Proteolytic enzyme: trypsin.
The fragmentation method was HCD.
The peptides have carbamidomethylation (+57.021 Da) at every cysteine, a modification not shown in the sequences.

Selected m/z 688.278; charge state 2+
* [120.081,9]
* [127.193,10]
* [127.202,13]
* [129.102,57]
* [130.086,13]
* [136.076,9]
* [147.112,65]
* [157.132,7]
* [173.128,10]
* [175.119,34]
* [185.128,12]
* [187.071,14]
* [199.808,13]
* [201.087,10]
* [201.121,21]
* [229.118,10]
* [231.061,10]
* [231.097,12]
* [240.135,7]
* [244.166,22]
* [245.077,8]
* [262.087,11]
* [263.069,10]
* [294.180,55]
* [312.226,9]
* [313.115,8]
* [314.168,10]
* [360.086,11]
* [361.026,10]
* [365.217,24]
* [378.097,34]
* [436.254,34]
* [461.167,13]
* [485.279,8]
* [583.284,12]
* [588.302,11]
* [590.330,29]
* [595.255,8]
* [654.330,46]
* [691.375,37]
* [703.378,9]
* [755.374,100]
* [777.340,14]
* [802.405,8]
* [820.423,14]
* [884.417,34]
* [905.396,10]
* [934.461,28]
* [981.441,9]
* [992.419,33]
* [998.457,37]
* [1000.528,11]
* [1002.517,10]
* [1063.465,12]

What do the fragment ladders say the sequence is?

The 2+ precursor ion, m/z 688.278, has neutral mass 1374.541 Da.

y series from the C-terminal end, starting value H2O + H+ (19.018):
y1 147.112: +128.094 = K
y2 294.180: +147.068 = F
y3 365.217: +71.037 = A
y4 436.254: +71.037 = A
y5 583.284: +147.030 = M(+15.99)
y6 654.330: +71.046 = A
y7 755.374: +101.044 = T
y8 884.417: +129.043 = E
y9 998.457: +114.040 = N
Mass difference, last y ion to MH+: 377.09 = an unresolved gap

b ions in order from the N-terminus, measured from a proton (1.007):
b2 231.061: +230.054 = tentatively D + D
b3 378.097: +147.036 = M(+15.99)

Combined: <230.054>M[+15.9949]NETAM[+15.9949]AAFK. These steps give only the mass of each gap.

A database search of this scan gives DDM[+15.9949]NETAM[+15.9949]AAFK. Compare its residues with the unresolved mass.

The gap of 230.054 is DD, calculated 230.054.
The whole peptide comes to 1374.543 Da, against 1374.541 measured.

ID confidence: confident, 99%
Fragment matches:
147.112: y1
294.180: y2
365.217: y3
436.254: y4
583.284: y5
654.330: y6
755.374: y7
884.417: y8
998.457: y9
231.061: b2
378.097: b3
129.102: y1-H2O
130.086: y1-NH3
590.330: y6-CH4SO
691.375: y7-CH4SO
820.423: y8-CH4SO
934.461: y9-CH4SO
981.441: y9-NH3
360.086: b3-H2O
231.097: internal-ET
262.087: internal-M[+15.9949]N
263.069: internal-DM[+15.9949]
120.081: Imm-F